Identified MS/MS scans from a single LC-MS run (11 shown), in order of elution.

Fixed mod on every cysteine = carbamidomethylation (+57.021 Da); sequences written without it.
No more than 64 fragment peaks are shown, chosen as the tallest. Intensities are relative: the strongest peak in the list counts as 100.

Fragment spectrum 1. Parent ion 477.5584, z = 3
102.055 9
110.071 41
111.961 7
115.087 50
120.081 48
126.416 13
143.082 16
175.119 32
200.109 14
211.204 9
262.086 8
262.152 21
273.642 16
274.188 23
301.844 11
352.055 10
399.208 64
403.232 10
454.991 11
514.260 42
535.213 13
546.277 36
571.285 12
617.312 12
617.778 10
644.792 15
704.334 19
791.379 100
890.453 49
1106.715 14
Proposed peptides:
1. AAM(ox)NHVSSAFHSR: firm, 99%
PTMs: oxidation on M3
Formula: C59H91N21O19S
Mass error: +0.9 ppm
Explained intensity: 81%
Backbone bonds with an ion: 11 of 12
From protein: Asparaginase (SMACR_02440, A0A8S8ZSA7)
Residues: 320-332
Fragment annotation:
110.071: Imm-H
115.087: a2
120.081: Imm-F
143.082: b2
175.119: y1
200.109: y3^2
262.086: M(ox)N internal
262.152: y2
273.642: y4^2
399.208: y3
514.260: y9^2
546.277: y4
571.285: y10^2
617.312: y5
644.792: y11^2
704.334: y6
791.379: y7
890.453: y8

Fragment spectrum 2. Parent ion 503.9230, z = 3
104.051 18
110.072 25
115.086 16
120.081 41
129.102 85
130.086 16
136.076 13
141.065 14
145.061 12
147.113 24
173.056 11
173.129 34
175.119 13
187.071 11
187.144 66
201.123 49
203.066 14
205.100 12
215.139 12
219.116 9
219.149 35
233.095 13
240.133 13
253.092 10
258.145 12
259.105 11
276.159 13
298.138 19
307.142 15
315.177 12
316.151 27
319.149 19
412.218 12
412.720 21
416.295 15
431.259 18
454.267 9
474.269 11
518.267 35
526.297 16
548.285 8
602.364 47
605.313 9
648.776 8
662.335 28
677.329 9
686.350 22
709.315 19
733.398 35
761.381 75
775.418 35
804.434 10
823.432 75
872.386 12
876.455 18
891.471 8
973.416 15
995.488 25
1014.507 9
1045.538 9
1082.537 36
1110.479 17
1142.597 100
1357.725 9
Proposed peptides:
1. ISDLSGNPAEHIEK: good, 90%
PTMs: none
Formula: C64H104N18O24
Mass error: +0.1 ppm
Explained intensity: 30%
Backbone bonds with an ion: 6 of 13
From protein: General transcription and DNA repair factor IIH (SMACR_02512, A0A8S8ZRU7)
Residues: 136-149
Fragment annotation:
110.072: Imm-H
129.102: y1-H2O
130.086: y1-NH3
147.113: y1
173.129: a2
201.123: b2
258.145: y2-H2O
259.105: SGN internal
276.159: y2
298.138: b3-H2O
316.151: b3
412.218: y7^2
526.297: y4
548.285: PAEHI internal
677.329: PAEHIE internal
823.432: y7

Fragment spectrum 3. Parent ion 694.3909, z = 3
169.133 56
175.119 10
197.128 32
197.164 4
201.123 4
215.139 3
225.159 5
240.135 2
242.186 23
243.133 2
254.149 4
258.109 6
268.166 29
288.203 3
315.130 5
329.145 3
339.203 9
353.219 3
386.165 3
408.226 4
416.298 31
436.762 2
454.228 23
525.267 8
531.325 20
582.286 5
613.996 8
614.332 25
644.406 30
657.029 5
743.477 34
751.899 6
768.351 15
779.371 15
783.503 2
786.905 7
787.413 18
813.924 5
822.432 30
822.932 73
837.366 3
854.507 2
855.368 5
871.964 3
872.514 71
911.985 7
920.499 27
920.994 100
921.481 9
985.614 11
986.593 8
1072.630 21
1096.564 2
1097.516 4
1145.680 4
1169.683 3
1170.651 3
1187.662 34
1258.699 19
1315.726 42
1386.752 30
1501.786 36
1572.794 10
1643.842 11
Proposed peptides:
1. LKPVAADAGADSIEVLDKIR: firm, 99%
PTMs: none
Formula: C91H157N25O30
Mass error: -0.9 ppm
Explained intensity: 69%
Backbone bonds with an ion: 18 of 19
From protein: Succinate dehydrogenase [ubiquinone] flavoprotein subunit, mitochondrial (SMACR_01605, A0A8S9A099)
Residues: 483-502
Fragment annotation:
169.133: PV-CO internal
175.119: y1
197.128: PV internal
201.123: SI internal
215.139: IE-CO internal
225.159: b2-NH3
242.186: b2
243.133: IE internal
258.109: AAD internal
268.166: PVA internal
288.203: y2
315.130: ADAG internal
329.145: AADA internal
339.203: b7-H2O^2
416.298: y3
436.762: y7^2
454.228: PVAAD internal
525.267: PVAADA internal
531.325: y4
613.996: y18^3
644.406: y5
743.477: y6
786.905: y15^2
813.924: y16-NH3^2
822.432: y16^2
854.507: y7-H2O
871.964: y17^2
872.514: y7
911.985: y18-NH3^2
920.499: y18^2
985.614: y8
1072.630: y9
1096.564: b12
1170.651: y10-NH3
1187.662: y10
1258.699: y11
1315.726: y12
1386.752: y13
1501.786: y14
1572.794: y15
1643.842: y16

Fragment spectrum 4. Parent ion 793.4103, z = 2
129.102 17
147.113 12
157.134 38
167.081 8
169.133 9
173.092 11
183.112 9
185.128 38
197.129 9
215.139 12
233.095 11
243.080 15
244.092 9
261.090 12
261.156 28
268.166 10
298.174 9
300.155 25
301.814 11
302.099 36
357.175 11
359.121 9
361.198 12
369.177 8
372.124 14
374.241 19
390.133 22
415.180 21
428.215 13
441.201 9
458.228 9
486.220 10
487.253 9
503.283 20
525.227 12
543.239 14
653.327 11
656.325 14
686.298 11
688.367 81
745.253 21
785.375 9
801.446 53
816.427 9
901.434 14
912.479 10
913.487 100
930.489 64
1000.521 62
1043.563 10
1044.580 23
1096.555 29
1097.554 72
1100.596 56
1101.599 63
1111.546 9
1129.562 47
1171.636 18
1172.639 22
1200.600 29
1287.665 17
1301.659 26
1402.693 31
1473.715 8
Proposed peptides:
1. LADDAGLELGQELNK: firm, 99%
PTMs: none
Formula: C67H112N18O26
Mass error: +4.1 ppm
Explained intensity: 50%
Backbone bonds with an ion: 12 of 14
From protein: Vacuolar protein-sorting-associated protein 46 (SMACR_06857, A0A8S8ZNF4)
Residues: 161-175
Fragment annotation:
129.102: y1-H2O
147.113: y1
157.134: a2
185.128: b2
244.092: DAG internal
261.156: y2
300.155: b3
302.099: ADD internal
357.175: ELN internal
359.121: DDAG internal
374.241: y3
415.180: b4
428.215: ELGQ internal
458.228: a5
486.220: b5
503.283: y4
525.227: b6-H2O
543.239: b6
656.325: b7
688.367: y6
785.375: b8
801.446: y7
912.479: y8-H2O
930.489: y8
1100.596: y10
1101.599: y10+i
1171.636: y11
1172.639: y11+i
Probable second peptide in the scan: ATITAESPGAVVEWR, charge 2, m/z 793.91; its peaks: b2 173.092, y2 361.198, y8 913.487, y9 1000.521, y10 1129.562, y11 1200.600

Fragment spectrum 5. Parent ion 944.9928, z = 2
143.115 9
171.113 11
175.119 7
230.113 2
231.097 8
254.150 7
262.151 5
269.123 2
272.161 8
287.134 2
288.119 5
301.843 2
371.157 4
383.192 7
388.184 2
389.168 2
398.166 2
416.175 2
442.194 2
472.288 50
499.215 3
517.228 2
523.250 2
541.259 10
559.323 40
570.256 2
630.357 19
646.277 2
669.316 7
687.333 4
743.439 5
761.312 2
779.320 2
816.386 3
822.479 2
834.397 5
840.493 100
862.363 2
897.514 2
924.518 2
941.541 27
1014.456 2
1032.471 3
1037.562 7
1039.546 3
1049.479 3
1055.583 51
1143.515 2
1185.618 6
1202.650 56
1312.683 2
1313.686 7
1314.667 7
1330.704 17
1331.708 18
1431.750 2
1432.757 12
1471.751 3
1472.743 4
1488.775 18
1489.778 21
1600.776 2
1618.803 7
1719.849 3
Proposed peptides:
1. AVTEGTQFNTPLASPLSR: firm, 99%
PTMs: none
Formula: C82H133N23O28
Mass error: +1.1 ppm
Explained intensity: 88%
Backbone bonds with an ion: 15 of 17
From protein: Helicase-like protein (SMACR_05247, A0A8S8ZWK9)
Residues: 419-436
Fragment annotation:
171.113: b2
175.119: y1
230.113: TQ internal
231.097: TE internal
254.150: b3-H2O
262.151: y2
269.123: GTQ-H2O internal
272.161: b3
287.134: GTQ internal
288.119: TEG internal
383.192: b4-H2O
389.168: TEGT internal
416.175: EGTQ internal
472.288: y4
541.259: b6-H2O
559.323: y5
630.357: y6
669.316: b7-H2O
687.333: b7
743.439: y7
816.386: b8-H2O
822.479: y8-H2O
834.397: b8
840.493: y8
924.518: y9-NH3
941.541: y9
1032.471: b10-NH3
1037.562: y10-H2O
1049.479: b10
1055.583: y10
1185.618: y11-NH3
1202.650: y11
1313.686: y12-NH3
1330.704: y12
1331.708: y12+i
1431.750: y13
1471.751: y14-NH3
1472.743: y14-NH3+i
1488.775: y14
1489.778: y14+i

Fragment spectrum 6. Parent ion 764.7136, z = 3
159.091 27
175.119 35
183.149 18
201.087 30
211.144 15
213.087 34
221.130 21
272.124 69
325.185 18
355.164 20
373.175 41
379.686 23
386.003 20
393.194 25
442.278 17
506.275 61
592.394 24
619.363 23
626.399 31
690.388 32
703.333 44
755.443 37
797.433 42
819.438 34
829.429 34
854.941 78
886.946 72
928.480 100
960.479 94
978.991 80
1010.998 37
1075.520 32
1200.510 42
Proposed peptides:
1. AAETFDDEDRPLIEALLAM(ox)R: firm, 99%
PTMs: oxidation on M19
Formula: C98H158N26O35S
Mass error: +3.8 ppm
Explained intensity: 75%
Backbone bonds with an ion: 11 of 19
From protein: Uncharacterized protein (SMACR_01306, A0A8S8ZXV2)
Residues: 750-769
Fragment annotation:
175.119: y1
183.149: PL-CO internal
201.087: AE internal
211.144: PL internal
272.124: b3
355.164: b4-H2O
373.175: b4
393.194: y3
442.278: y4-CH4SO
506.275: y4
619.363: y5
626.399: y6-CH4SO
690.388: y6
755.443: y7-CH4SO
797.433: y14-CH4SO^2
819.438: y7
829.429: y14^2
854.941: y15-CH4SO^2
886.946: y15^2
928.480: y16-CH4SO^2
960.479: y16^2
1010.998: y17^2
1075.520: y18^2

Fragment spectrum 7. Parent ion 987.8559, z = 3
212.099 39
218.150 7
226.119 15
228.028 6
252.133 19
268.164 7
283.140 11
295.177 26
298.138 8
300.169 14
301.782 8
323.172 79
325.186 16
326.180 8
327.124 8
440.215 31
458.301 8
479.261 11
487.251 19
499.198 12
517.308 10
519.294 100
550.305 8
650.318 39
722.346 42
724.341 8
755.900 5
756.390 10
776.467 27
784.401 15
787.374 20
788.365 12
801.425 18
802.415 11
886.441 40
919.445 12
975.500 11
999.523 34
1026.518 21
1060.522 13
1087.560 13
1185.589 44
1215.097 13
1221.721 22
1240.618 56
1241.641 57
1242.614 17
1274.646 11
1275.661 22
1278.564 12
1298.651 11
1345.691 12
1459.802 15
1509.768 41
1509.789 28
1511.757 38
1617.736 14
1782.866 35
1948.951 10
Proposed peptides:
1. LVPGPAPVPNAPQVDPNLWIVHYGPADK: good, 90%
PTMs: none
Formula: C139H209N35O37
Mass error: -3.0 ppm
Explained intensity: 37%
Backbone bonds with an ion: 6 of 27
From protein: DUF1750-domain-containing protein (SMACR_02833, A0A8S9A2K1)
Residues: 129-156
Fragment annotation:
226.119: GPA internal
252.133: PGP internal
268.164: APV internal
283.140: PNA internal
323.172: PGPA internal
325.186: PQV internal
440.215: PQVD internal
479.261: PVPNA internal
487.251: y5
517.308: b6-H2O
519.294: PGPAPV internal
650.318: y6
787.374: y7
886.441: y8
999.523: y9
1509.789: y13

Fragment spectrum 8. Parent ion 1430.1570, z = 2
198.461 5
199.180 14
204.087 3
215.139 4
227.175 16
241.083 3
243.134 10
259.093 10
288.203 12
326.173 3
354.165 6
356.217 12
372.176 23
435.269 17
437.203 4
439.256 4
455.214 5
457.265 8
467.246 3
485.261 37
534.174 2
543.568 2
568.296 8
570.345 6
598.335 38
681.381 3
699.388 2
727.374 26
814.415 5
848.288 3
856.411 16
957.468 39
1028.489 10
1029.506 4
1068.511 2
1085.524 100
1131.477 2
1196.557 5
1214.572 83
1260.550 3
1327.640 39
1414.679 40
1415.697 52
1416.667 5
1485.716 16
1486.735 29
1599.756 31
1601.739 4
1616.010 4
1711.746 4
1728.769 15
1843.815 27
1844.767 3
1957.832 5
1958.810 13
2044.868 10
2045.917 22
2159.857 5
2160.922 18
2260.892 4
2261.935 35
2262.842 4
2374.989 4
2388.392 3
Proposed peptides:
1. ILEELTDSDDENASLEGATEEYFLR: firm, 99%
PTMs: none
Formula: C122H187N29O50
Mass error: +0.5 ppm
Explained intensity: 78%
Backbone bonds with an ion: 20 of 24
From protein: Adenosine deaminase domain-containing protein (SMACR_07113, A0A8S8ZWW9)
Residues: 130-154
Fragment annotation:
199.180: a2
215.139: LT internal
227.175: b2
241.083: EE-H2O internal
243.134: LE internal
259.093: EE internal
288.203: y2
354.165: LEE-H2O internal
356.217: b3
372.176: LEE internal
435.269: y3
457.265: a4
467.246: b4-H2O
485.261: b4
570.345: a5
598.335: b5
681.381: b6-H2O
699.388: b6
727.374: y5
814.415: b7
856.411: y6
957.468: y7
1028.489: y8
1068.511: y9-NH3
1085.524: y9
1131.477: y20^2
1196.557: y10-H2O
1214.572: y10
1260.550: b11
1327.640: y11
1414.679: y12
1485.716: y13
1599.756: y14
1843.815: y16
2045.917: y18
2160.922: y19
2261.935: b21

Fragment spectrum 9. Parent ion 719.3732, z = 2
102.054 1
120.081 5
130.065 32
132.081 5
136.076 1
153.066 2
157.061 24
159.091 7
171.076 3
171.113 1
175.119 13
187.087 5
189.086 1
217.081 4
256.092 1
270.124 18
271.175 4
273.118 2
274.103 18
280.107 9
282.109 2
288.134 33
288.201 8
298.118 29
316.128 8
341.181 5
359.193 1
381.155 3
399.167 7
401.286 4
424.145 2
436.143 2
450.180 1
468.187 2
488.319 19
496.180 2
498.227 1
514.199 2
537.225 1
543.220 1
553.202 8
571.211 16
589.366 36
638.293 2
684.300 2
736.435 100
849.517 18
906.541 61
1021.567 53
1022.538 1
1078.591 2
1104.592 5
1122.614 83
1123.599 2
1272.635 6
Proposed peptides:
1. EWTDGLFTSILR: firm, 99%
PTMs: none
Formula: C66H100N16O20
Mass error: +1.3 ppm
Explained intensity: 78%
Backbone bonds with an ion: 10 of 11
From protein: Dynein heavy chain, cytoplasmic (SMACR_00761, A0A8S9A2I0)
Residues: 2290-2301
Fragment annotation:
102.054: a1
120.081: Imm-F
159.091: Imm-W
171.076: TS-H2O internal
171.113: GL internal
175.119: y1
189.086: TS internal
217.081: TD internal
256.092: TDG-H2O internal
271.175: y2-NH3
274.103: TDG internal
288.134: a2
288.201: y2
298.118: b2-H2O
316.128: b2
399.167: b3-H2O
401.286: y3
488.319: y4
571.211: b5-H2O
589.366: y5
684.300: b6-H2O
736.435: y6
849.517: y7
906.541: y8
1021.567: y9
1122.614: y10

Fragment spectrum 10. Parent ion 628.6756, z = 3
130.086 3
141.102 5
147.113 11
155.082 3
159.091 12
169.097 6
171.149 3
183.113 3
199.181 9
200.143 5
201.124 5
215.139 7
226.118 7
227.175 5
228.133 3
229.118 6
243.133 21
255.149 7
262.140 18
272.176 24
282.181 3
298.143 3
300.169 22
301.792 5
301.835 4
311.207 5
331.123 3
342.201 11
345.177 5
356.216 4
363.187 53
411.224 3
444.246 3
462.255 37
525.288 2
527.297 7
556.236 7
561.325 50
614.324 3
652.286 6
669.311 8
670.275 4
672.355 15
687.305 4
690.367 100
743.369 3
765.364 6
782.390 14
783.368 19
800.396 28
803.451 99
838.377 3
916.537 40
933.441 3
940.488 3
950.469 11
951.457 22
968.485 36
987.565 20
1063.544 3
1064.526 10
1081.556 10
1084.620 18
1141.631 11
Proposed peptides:
1. WLINSEGPALLEVVTDK: firm, 99%
PTMs: none
Formula: C86H138N20O27
Mass error: +0.5 ppm
Explained intensity: 91%
Backbone bonds with an ion: 14 of 16
From protein: Acetolactate synthase (SMACR_01814, A0A8S9A3I5)
Residues: 632-648
Fragment annotation:
130.086: y1-NH3
141.102: PA-CO internal
147.113: y1
155.082: GP internal
159.091: Imm-W
169.097: PA internal
183.113: VT-H2O internal
199.181: LI-CO internal
201.124: VT internal
215.139: LE-CO internal
226.118: GPA internal
227.175: LI internal
228.133: IN internal
229.118: EV internal
243.133: LE internal
262.140: y2
272.176: a2
282.181: PAL internal
300.169: b2
331.123: NSE internal
342.201: LEV internal
345.177: y3-H2O
356.216: LLE internal
363.187: y3
444.246: y4-H2O
462.255: y4
527.297: b4
561.325: y5
614.324: b5
672.355: y6-H2O
690.367: y6
743.369: b6
782.390: b7-H2O
783.368: b7-NH3
800.396: b7
803.451: y7
916.537: y8
940.488: a9
950.469: b9-H2O
951.457: b9-NH3
968.485: b9
987.565: y9
1063.544: b10-H2O
1064.526: b10-NH3
1081.556: b10
1084.620: y10
1141.631: y11

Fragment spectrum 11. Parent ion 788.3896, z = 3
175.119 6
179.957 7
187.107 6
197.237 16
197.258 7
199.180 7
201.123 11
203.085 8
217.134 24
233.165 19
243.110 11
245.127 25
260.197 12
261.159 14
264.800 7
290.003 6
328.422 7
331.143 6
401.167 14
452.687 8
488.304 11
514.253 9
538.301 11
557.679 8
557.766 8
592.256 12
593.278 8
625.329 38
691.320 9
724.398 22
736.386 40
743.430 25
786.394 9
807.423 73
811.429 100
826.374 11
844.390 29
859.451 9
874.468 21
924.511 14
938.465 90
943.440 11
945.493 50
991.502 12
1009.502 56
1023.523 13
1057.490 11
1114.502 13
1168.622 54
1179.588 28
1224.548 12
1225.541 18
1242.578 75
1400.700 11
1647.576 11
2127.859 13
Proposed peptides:
1. FLESDVFNQDPFLSVSYLSR: firm, 99%
PTMs: none
Formula: C109H159N25O34
Mass error: -0.5 ppm
Explained intensity: 28%
Backbone bonds with an ion: 10 of 19
From protein: 1-phosphatidylinositol 4-kinase (SMACR_02169, A0A8S8ZXL9)
Residues: 9-28
Fragment annotation:
175.119: y1
233.165: a2
245.127: y2-NH3
261.159: b2
538.301: y4
592.256: b5
625.329: y5
691.320: b6
724.398: y6
811.429: y7
924.511: y8
1168.622: y10
Probable second peptide in the scan: LDGDIGCLVNGAGLAMATM(ox)DIIK, charge 3, m/z 788.72; its peaks: y2 260.197, b4 401.167, y4 488.304, y6 736.386, y7 807.423, b8 844.390, y8 938.465, y9 1009.502, b10 1057.490, b13 1242.578

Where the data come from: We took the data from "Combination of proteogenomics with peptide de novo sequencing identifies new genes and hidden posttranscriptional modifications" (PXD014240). Species: Sordaria macrospora. Sample details: strain: R19027 (wild type); genotype: wild type; genome: PRJNA391581; material: mycelium; time: 7 days; medium: BMM liquid medium; method: trypsin digestion, pH 8. The enzyme used for digestion was trypsin.